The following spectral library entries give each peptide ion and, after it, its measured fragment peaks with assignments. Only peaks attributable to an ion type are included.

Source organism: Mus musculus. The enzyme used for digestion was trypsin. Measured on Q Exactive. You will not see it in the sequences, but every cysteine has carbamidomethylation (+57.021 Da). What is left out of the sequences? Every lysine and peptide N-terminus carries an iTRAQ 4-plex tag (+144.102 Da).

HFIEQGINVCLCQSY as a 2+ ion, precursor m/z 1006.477
101.071 25 immonium Q
110.071 37 immonium H
133.043 57 immonium C(cam)
136.075 39 immonium Y
145.109 68 tag ion
182.081 41 y1
282.169 33 b1
379.161 22 y3-18
429.236 82 b2
514.328 30 a3
542.325 47 b3
671.368 50 b4
799.422 55 b5
856.444 100 b6
969.527 38 b7
1083.573 53 b8
Probability correct: 0.99